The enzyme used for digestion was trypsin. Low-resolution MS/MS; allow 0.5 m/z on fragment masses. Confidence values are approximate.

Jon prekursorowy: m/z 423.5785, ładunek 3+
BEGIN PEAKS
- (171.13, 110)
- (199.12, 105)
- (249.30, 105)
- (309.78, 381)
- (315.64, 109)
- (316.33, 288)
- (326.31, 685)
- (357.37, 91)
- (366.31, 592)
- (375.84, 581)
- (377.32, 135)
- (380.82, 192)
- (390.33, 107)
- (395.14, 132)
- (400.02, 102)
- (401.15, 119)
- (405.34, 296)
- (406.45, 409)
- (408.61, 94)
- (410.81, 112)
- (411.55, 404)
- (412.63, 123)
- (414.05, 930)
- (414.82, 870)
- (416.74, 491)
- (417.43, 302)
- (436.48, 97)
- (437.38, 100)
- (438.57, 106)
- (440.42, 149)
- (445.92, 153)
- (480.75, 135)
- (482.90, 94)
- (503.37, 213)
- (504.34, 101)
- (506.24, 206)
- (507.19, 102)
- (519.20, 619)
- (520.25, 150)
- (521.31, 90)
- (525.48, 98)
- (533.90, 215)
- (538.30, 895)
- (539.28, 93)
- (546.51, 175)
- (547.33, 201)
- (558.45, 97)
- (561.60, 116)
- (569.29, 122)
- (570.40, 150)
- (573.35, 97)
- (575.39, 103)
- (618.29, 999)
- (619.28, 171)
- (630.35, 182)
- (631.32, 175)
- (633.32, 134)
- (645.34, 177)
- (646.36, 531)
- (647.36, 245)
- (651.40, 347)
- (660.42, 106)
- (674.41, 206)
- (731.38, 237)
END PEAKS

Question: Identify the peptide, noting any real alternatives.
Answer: KGAPAILVENEK, probability 0.99

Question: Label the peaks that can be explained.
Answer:
y5^2	309.78
b7^2	326.31
y6^2	366.31
b8^2	375.84
b9^2	440.42
y4	519.20
y4 isotope	520.25
b6	538.30
b6 isotope	539.28
y5	618.29
y5 isotope	619.28
b7	651.40
y6	731.38

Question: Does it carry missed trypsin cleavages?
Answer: Missed sites: 1, after K1.

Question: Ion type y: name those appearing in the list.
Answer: y4, y5 and y6.

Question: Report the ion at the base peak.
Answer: m/z 618.29 is labelled y5, which refers to the last 5 residues (VENEK), charge 1+.

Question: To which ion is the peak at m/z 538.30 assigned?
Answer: Identity of m/z 538.30: b6 - the first 6 residues (KGAPAI), charge 1+.